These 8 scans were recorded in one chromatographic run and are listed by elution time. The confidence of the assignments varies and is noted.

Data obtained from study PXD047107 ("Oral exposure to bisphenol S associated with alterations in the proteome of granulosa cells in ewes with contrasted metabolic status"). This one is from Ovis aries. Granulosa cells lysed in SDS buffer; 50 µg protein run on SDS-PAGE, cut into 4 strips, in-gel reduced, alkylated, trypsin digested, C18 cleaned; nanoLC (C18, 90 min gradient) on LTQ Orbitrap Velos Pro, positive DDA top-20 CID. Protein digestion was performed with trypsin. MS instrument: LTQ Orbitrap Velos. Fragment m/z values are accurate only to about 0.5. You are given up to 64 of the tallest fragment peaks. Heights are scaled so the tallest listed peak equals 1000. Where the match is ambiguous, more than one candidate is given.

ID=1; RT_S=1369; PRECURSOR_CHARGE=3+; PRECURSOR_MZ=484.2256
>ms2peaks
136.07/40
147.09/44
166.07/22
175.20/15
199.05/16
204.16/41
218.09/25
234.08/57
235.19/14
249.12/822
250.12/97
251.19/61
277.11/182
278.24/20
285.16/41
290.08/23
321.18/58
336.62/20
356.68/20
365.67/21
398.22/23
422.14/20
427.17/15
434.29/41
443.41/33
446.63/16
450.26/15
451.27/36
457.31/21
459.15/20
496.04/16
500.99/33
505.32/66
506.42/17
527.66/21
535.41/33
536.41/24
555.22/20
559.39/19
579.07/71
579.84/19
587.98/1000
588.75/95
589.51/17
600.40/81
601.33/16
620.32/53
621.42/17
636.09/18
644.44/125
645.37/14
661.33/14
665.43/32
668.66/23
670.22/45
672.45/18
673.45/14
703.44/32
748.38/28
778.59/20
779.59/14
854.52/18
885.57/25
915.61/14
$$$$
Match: YIC(pam)DHQDALSSK - medium, 75%; else another sequence or form - very low, 25%
Annotation: 147.09 is y1, 234.08 is y2, 249.12 is a2, 277.11 is b2, 321.18 is y3, 434.29 is y4, 443.41 is y8++, 451.27 is b3, 505.32 is y5, 506.42 is y5 13C, 587.98 is y10++, 600.40 is b10-H2O++, 620.32 is y6, 621.42 is y6 13C, 644.44 is y11++, 703.44 is b5, 748.38 is y7, 885.57 is y8

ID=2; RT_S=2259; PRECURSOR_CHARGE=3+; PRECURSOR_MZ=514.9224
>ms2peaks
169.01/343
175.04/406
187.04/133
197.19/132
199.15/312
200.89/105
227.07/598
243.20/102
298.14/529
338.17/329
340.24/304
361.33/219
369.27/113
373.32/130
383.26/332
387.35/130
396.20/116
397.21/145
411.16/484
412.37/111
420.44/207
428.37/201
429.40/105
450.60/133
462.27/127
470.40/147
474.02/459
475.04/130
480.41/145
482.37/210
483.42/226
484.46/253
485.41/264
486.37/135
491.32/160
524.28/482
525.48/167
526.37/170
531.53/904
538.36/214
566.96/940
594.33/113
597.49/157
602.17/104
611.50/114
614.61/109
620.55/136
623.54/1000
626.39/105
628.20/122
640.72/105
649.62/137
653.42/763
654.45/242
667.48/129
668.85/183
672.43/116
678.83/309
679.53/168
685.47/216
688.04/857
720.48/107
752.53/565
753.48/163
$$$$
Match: APEIAN(deam)GHVEYSVR - high, 98%
Mass error: -1.3 ppm
Cleavages seen: 10 of 13
Annotation: 169.01 is b2, 175.04 is y1, 298.14 is b3, 361.33 is y3, 396.20 is b8++, 411.16 is b4, 474.02 is y8++, 482.37 is b5, 524.28 is y4, 525.48 is y4 13C, 531.53 is y9++, 566.96 is y10++, 623.54 is y11++, 653.42 is y5, 688.04 is y12++, 752.53 is y6, 753.48 is y6 13C

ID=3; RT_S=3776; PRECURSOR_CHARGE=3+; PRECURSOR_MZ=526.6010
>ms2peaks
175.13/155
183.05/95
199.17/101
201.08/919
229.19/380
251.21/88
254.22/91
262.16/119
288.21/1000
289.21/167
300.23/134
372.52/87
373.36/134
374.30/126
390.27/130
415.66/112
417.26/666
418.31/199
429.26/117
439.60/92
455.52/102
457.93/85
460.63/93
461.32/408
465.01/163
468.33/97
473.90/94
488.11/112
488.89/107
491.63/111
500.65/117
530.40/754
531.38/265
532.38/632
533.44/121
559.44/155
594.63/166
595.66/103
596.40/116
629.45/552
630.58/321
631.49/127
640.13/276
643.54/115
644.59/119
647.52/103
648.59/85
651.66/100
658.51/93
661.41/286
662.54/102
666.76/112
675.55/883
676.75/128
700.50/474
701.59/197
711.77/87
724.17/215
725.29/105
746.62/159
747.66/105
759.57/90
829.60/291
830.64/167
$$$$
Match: DLASQGPLLEAAQSR with a sodium ion in place of a proton (+21.982 Da) (unlocalised) - fairly high, 90%
Annotation: 175.13 is y1, 201.08 is a2, 229.19 is b2, 262.16 is y2, 300.23 is b3, 390.27 is y3, 455.52 is y8++, 461.32 is y4, 532.38 is y5, 533.44 is y5 13C, 559.44 is b11++, 596.40 is y11++, 640.13 is y12++, 675.55 is y13++

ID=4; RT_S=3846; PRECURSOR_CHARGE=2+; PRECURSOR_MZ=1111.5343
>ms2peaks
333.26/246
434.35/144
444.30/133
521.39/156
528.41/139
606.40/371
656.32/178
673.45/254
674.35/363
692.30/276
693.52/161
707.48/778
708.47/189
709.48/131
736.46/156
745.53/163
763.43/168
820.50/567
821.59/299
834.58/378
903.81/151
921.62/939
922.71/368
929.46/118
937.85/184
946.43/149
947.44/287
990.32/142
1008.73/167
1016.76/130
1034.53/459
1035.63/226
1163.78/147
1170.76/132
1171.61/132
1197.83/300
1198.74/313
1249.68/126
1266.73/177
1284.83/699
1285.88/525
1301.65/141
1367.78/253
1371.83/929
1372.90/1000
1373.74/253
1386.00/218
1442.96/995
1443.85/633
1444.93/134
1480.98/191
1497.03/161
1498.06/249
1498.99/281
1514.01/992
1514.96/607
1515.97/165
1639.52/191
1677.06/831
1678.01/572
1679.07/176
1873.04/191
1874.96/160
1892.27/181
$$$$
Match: QSN(deam)SKYAASSYLTLTGSEWK - medium, 75%; else another sequence or form - very low, 25%
Annotation: 333.26 is y2, 444.30 is y3-H2O, 528.41 is b5-H2O, 606.40 is y5, 692.30 is b6-NH3, 707.48 is y6, 708.47 is y6 13C, 763.43 is b7-NH3, 820.50 is y7, 821.59 is y7 13C, 834.58 is b8-NH3, 921.62 is y8, 922.71 is y8 13C, 1016.76 is y9-H2O, 1034.53 is y9, 1035.63 is y9 13C, 1170.76 is b11-H2O, 1197.83 is y10, 1266.73 is y11-H2O, 1284.83 is y11, 1285.88 is y11 13C, 1301.65 is b12, 1371.83 is y12, 1372.90 is y12 13C, 1442.96 is y13, 1443.85 is y13 13C, 1498.99 is b14-NH3, 1514.01 is y14, 1514.96 is y14 13C, 1677.06 is y15, 1678.01 is y15 13C, 1873.04 is b18-NH3, 1874.96 is y17-NH3, 1892.27 is y17

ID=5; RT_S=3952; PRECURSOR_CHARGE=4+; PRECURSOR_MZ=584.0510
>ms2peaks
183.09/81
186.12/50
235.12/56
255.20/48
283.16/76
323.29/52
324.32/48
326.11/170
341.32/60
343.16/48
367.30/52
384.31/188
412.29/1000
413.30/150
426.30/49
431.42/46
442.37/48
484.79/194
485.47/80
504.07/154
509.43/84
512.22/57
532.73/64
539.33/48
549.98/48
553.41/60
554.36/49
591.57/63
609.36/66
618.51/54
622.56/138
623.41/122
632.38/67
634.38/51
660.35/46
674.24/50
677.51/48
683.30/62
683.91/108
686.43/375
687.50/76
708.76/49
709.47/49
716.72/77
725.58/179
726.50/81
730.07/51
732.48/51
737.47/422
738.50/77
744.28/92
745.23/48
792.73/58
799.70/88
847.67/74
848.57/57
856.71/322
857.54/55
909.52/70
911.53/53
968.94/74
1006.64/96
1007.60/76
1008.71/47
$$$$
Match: RPSAPIDFSQIDPGKPESILK with a calcium ion in place of two protons (+37.947 Da); the site is not settled - fairly high, 90%
Annotation: 255.20 is b5++, 323.29 is b3-H2O, 341.32 is b3, 384.31 is a4, 412.29 is b4, 413.30 is b4 13C, 442.37 is y4-H2O, 484.79 is y9++, 509.43 is b5, 622.56 is b6, 686.43 is y6, 687.50 is y6 13C, 709.47 is a7, 725.58 is y13++, 737.47 is b7, 738.50 is b7 13C, 856.71 is y15++

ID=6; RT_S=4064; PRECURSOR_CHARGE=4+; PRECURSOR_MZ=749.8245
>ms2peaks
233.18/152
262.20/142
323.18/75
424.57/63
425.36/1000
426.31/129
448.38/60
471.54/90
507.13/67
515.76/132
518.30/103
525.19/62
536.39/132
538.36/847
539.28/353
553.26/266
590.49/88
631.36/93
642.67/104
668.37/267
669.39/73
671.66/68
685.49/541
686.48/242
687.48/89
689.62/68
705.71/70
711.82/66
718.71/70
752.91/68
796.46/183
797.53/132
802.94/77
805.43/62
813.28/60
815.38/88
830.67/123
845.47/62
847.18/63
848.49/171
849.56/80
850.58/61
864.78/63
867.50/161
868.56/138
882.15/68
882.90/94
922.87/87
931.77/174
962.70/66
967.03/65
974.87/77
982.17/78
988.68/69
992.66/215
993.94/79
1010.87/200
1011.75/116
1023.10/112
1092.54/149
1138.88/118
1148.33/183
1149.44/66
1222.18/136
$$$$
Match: QPESEDKYGTTTSQLDADGSYFLYSR + a calcium ion in place of two protons (+37.947 Da) (site open) - low, 40%; else another sequence or form - low, 60%
Annotation: 262.20 is y2, 425.36 is y3, 426.31 is y3 13C, 538.36 is y4, 539.28 is y4 13C, 553.26 is b5-H2O, 668.37 is b6-H2O or y5-NH3, 685.49 is y5, 796.46 is b7-H2O, 830.67 is y14++, 848.49 is y6, 849.56 is y6 13C, 931.77 is y16++, 982.17 is y17++, 992.66 is y8, 1010.87 is y18++

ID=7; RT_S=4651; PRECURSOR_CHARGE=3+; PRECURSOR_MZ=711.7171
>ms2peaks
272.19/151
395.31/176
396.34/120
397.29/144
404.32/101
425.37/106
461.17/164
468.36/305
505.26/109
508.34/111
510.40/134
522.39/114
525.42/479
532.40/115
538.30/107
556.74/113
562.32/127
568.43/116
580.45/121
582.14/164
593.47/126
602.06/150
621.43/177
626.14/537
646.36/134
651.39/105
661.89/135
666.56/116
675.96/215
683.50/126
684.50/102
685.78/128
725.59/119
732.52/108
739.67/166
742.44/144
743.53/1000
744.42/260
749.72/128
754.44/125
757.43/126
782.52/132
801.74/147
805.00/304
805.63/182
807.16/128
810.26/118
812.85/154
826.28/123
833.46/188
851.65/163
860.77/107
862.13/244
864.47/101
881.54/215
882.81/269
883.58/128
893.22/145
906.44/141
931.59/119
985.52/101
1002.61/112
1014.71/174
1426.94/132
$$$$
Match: DTQYLSLIK(cam)MSAVTGPVPR - low, 45%; else (cam)-DTQYLSLIKMSAVTGPVPR - very low, 10%; else DTQYLSLIKM(cam)SAVTGPVPR - very low, 5%; else D(cam)TQYLSLIKMSAVTGPVPR - very low, 5%; else another sequence or form - very low, 35%
Annotation (best match): 272.19 is y2, 468.36 is y4, 505.26 is y14+++, 525.42 is y5, 621.43 is b5, 626.14 is b10++, 725.59 is y7, 754.44 is b13++, 757.43 is y14++, 805.00 is b14++, 833.46 is b15++, 931.59 is b17++, 1014.71 is y10

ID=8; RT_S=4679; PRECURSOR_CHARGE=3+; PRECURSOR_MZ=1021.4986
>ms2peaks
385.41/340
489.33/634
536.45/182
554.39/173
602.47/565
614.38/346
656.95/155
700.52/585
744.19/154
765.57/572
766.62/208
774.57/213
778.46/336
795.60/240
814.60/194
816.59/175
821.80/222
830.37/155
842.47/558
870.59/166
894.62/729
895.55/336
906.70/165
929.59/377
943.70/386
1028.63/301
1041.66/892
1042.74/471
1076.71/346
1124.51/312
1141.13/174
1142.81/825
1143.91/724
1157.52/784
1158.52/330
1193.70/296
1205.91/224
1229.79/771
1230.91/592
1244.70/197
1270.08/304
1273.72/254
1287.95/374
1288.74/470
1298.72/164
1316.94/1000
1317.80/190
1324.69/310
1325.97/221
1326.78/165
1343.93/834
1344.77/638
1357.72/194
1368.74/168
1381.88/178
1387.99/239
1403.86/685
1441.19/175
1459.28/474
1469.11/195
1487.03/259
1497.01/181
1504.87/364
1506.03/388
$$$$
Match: SVEDLRNN(deam)VESVSQTSSSTFEYITQLK - low, 60%; else SVEDLRN(deam)NVESVSQTSSSTFEYITQLK - very low, 30%
Annotation (best match): 489.33 is y4, 602.47 is y5, 700.52 is b6, 744.19 is y13-H2O++, 765.57 is y6, 766.62 is y6 13C, 814.60 is b7, 830.37 is b15++, 894.62 is y7, 895.55 is y7 13C, 929.59 is b8, 1028.63 is b9, 1041.66 is y8, 1042.74 is y8 13C, 1142.81 is y9, 1143.91 is y9 13C, 1229.79 is y10, 1230.91 is y10 13C, 1244.70 is b11, 1287.95 is b23++, 1298.72 is y11-H2O, 1316.94 is y23++ or y11, 1403.86 is y12, 1504.87 is y13, 1506.03 is y13 13C